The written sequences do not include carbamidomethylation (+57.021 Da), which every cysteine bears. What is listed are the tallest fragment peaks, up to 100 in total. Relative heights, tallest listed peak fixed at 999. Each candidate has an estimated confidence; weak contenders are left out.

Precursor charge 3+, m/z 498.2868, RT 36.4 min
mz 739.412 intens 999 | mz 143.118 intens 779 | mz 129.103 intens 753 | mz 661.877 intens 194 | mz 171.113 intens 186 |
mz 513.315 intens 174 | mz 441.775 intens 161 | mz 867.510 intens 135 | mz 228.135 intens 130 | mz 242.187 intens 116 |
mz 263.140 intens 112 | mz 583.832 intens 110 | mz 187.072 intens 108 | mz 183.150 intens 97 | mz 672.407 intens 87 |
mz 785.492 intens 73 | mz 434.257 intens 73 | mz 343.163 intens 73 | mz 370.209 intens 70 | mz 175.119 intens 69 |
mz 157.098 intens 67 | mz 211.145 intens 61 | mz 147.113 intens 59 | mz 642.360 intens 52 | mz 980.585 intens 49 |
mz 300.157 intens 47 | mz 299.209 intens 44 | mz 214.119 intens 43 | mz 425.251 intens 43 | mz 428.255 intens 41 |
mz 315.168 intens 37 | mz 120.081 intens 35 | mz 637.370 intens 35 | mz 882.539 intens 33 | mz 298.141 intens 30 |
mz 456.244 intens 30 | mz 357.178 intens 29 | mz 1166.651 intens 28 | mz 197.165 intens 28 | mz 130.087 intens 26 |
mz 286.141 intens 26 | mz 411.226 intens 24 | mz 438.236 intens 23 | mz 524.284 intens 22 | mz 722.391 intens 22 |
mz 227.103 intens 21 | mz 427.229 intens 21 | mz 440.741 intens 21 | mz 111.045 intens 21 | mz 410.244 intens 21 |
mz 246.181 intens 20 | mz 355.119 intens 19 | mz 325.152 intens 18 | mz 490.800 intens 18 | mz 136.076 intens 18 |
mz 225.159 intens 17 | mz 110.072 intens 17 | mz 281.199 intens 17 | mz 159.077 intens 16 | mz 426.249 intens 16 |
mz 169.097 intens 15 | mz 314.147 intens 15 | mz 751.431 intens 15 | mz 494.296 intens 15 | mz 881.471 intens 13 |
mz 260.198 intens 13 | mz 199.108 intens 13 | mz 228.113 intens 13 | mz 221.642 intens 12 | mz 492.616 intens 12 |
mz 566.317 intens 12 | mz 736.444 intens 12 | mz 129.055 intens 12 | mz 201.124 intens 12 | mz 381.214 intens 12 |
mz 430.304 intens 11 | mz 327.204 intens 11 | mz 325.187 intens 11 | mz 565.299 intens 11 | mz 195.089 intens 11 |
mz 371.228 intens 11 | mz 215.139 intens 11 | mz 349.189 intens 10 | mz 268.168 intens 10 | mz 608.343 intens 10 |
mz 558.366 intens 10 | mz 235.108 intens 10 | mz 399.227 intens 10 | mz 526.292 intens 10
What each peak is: 175.119 is y(1), 221.642 is y(4)++, 513.315 is y(5), 642.360 is y(6), 739.412 is y(7), 370.209 is y(7)++, 867.510 is y(8), 434.257 is y(8)++, 980.585 is y(9), 490.800 is y(9)++, 1166.651 is y(11), 583.832 is y(11)++, 661.877 is y(13)++, 171.113 is b(2), 228.135 is b(3), 327.204 is b(4), 526.292 is b(11)++, 425.251 is y(4)-NH3, 722.391 is y(7)-NH3, 608.343 is b(7)-H2O, 736.444 is b(8)-H2O, 143.118 is a(2), 299.209 is a(4), 492.616 is precursor-NH3+++, 129.103 is int GV-CO, 157.098 is int GV, 159.077 is int GE-CO, 169.097 is int AP, 187.072 is int GE, 199.108 is int PE-CO, 214.119 is int GVG, 227.103 is int PE, 242.187 is int LK, 268.168 is int PAV, 286.141 is int VGE, 298.141 is int PEA, 300.157 is int GEL, 343.163 is int GVGE, 371.228 is int ELK, 399.227 is int VGEL, 428.255 is int GELK, 565.299 is int PEAPAV
Possible identities:
1. GIGVGELKPEAPAVR	0.99
Formula: C66H113N19O20
Calculated monoisotopic mass: 1491.8409 Da
Precursor mass error: -1.6 ppm
Cleavages seen: 10 of 14
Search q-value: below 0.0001
Source protein: Uncharacterized protein (FUG_LOCUS122121, A0A4E9DRN9)
Protein's organism: Gibberella zeae
Apparently also in the isolation window: LPLNQAIVK/2 at m/z 498.32, with 147.113 is y(1), 211.145 is b(2), 246.181 is y(2), 430.304 is y(4), 558.366 is y(5), 637.370 is b(6), 672.407 is y(6), 785.492 is y(7), 882.539 is y(8)

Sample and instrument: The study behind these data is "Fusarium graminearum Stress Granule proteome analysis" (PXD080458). Sample from Fusarium graminearum. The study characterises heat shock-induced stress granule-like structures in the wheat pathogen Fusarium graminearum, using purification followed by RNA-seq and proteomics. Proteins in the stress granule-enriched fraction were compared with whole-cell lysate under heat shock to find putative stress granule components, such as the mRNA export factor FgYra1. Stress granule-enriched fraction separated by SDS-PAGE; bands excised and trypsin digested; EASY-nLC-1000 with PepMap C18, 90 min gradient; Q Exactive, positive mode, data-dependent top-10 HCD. Conditions of this sample: extract: stress granule-enriched fraction. Protease for the digest: trypsin. What were the spectra measured on? Q Exactive.